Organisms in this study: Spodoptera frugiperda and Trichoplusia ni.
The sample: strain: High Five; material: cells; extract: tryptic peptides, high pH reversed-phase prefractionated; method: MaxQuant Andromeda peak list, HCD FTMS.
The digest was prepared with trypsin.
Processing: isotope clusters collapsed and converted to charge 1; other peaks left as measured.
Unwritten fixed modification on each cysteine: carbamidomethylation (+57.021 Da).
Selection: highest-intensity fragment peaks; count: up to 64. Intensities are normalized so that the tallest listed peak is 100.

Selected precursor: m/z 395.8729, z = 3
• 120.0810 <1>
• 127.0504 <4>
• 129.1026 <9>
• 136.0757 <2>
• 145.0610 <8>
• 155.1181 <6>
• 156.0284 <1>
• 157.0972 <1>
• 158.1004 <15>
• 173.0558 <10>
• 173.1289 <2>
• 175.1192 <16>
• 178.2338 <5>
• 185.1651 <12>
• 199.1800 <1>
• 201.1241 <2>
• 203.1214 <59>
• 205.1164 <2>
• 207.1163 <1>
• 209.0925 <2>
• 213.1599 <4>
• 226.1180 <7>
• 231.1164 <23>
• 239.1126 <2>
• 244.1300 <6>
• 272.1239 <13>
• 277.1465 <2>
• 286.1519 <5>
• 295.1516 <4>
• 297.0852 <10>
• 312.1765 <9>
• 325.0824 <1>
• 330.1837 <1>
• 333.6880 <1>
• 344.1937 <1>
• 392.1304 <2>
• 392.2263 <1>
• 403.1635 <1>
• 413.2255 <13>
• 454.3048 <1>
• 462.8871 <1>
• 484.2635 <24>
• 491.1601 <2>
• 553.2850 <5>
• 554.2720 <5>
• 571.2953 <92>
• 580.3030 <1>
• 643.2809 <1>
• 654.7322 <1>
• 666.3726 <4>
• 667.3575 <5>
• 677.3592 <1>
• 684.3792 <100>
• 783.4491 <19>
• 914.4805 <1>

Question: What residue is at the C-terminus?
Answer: The residue is arginine (R).

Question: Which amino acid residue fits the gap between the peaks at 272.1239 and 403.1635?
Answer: gap=131.0396; residue=methionine (M); residue mass=131.0405

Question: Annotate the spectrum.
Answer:
* 175.1192 = y1 +R
* 312.1765 = y2 +H
* 413.2255 = y3 +T
* 207.1163 = y3(2+)
* 484.2635 = y4 +A
* 571.2953 = y5 +S
* 286.1519 = y5(2+)
* 684.3792 = y6 +L
* 783.4491 = y7 +V
* 392.2263 = y7(2+)
* 914.4805 = y8 +M
* 173.0558 = b2 +DG
* 272.1239 = b3 +V
* 403.1635 = b4 +M
* 295.1516 = y2-NH3
* 553.2850 = y5-H2O
* 554.2720 = y5-NH3
* 277.1465 = y5-H2O(2+)
* 666.3726 = y6-H2O
* 667.3575 = y6-NH3
* 333.6880 = y6-H2O(2+)
* 145.0610 = a2
* 244.1300 = a3
* 129.1026 = internal-GV-CO
* 157.0972 = internal-GV
* 173.1289 = internal-LS-CO
* 185.1651 = internal-VL-CO
* 201.1241 = internal-LS
* 203.1214 = internal-VM-CO
* 213.1599 = internal-VL
* 231.1164 = internal-VM
* 239.1126 = internal-TH
* 330.1837 = internal-VMV

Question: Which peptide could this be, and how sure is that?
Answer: DGVMVLSATHR
Probability correct: 99%

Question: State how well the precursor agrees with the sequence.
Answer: Calc. m/z 395.8730, error -0.3 ppm.

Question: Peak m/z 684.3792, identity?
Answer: The peak at m/z 684.3792 is the ion y6, which here means the last 6 residues (LSATHR), charge 1+.

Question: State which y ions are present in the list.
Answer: y1, y2, y3, y4, y5, y6, y7 and y8.